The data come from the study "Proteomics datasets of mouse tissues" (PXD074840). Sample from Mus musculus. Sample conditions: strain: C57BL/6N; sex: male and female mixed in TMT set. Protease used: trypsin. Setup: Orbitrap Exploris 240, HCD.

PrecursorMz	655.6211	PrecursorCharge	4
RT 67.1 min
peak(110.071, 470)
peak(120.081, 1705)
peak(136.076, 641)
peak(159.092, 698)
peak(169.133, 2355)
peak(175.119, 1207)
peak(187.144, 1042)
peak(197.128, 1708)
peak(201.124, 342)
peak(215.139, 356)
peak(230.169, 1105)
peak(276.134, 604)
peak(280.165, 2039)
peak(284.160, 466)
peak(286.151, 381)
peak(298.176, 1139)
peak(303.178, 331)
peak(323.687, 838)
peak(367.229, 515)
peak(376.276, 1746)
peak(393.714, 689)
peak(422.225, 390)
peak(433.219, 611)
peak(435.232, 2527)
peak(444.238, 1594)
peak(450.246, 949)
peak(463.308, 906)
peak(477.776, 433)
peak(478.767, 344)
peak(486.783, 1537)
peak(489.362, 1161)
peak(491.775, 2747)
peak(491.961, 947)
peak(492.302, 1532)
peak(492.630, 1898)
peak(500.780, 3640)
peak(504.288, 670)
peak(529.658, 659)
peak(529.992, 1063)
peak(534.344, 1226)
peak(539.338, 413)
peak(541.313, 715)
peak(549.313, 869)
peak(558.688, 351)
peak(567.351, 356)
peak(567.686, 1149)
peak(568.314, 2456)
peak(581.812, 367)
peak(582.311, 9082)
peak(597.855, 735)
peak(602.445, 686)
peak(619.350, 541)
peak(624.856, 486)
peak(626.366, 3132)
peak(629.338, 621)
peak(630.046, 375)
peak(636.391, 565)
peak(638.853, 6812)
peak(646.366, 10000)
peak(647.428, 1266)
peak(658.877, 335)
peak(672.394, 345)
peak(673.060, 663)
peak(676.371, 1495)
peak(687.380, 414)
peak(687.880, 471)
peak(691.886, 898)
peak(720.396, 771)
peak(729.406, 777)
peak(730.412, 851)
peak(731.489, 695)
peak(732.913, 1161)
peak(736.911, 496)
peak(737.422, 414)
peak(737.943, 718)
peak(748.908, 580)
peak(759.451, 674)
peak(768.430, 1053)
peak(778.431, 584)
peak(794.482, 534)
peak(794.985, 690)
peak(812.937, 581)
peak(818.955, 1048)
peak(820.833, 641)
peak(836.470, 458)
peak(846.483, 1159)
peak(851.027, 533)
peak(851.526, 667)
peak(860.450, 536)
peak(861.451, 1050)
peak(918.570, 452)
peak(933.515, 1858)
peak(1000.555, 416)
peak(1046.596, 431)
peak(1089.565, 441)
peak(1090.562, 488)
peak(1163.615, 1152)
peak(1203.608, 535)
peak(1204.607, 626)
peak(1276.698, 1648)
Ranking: {"(+229.16)-HHGPQTLYLPVTLSSIPVFQR": "almost certain"}
Mods: a TMT 6/10/11-plex tag on the N-terminus
Chemical formula: C119[13C]4H192N31[15N]O31
Backbone bonds with an ion: 18 of 20
From protein: Neutral alpha-glucosidase AB (Ganab, Q8BHN3)
Protein positions: 785-805
Species: Mus musculus
Measured neutral mass: 2618.455 Da
Order not shown by the fragments: G3-Q5
Peak labels:
* 110.071 = imm(H)
* 120.081 = imm(F)
* 136.076 = imm(Y)
* 169.133 = int. PV-CO
* 175.119 = y1
* 187.144 = int. TL-CO
* 197.128 = int. PV
* 201.124 = int. VT
* 215.139 = int. TL
* 230.169 = whole tag
* 276.134 = int. FQ
* 280.165 = int. PVT-H2O
* 286.151 = y2-NH3
* 298.176 = int. PVT
* 303.178 = y2
* 323.687 = y5++
* 367.229 = b1
* 393.714 = b5++
* 433.219 = y3-NH3
* 435.232 = b6-H2O++
* 444.238 = b6++
* 450.246 = y3
* 491.775 = b7-H2O++
* 500.780 = b7++
* 504.288 = b2
* 549.313 = y4
* 582.311 = b8++
* 629.338 = y5-NH3
* 638.853 = b9++
* 646.366 = y5
* 672.394 = y12++
* 687.380 = b10++
* 687.880 = b10++ isotope
* 736.911 = b11++
* 759.451 = y6
* 778.431 = b12-H2O++
* 846.483 = y7
* 933.515 = y8
* 1000.555 = b7
* 1046.596 = y9
* 1163.615 = b8
* 1276.698 = b9
Further peaks fit a co-eluting peptide: (+229.16)-IGNTGGMLDNILASK(+229.16) (3+), giving y1 376.276, y2 463.308, y3 534.344, y4 647.428, b6 729.406, b7 860.450